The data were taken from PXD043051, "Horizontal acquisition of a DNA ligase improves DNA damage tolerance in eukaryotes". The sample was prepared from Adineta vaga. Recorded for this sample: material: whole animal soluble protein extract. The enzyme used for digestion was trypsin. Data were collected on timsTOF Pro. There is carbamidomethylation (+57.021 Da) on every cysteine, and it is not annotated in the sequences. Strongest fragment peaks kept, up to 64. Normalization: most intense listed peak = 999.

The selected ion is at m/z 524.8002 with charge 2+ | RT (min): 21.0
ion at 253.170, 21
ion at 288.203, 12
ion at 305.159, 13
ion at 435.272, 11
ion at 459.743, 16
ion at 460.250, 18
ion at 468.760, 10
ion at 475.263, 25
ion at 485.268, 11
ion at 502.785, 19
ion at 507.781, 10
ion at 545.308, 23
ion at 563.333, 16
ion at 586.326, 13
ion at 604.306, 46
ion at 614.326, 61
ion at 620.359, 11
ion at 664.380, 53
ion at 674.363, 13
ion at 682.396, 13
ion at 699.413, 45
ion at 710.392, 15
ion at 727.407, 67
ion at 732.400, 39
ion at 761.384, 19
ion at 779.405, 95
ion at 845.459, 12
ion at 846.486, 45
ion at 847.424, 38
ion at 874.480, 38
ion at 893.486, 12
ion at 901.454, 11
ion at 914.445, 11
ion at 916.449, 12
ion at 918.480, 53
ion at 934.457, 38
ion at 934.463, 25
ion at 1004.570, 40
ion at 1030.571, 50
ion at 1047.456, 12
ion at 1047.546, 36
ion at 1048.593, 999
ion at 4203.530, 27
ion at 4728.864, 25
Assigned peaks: 305.159 y2-NH3, 435.272 y3, 459.743 y7-NH3++, 563.333 y4, 614.326 b5, 664.380 y5, 699.413 a6, 727.407 b6, 779.405 y6, 846.486 a7, 874.480 b7, 918.480 y7-NH3, 1048.593 p
Call: IRDTQLFR, secure
Modified residues: none
Theoretical neutral mass: 1047.5825 Da
Mass error: +3.2 ppm
Cleavages seen: 6 of 7
Order taken from the database: I1-R2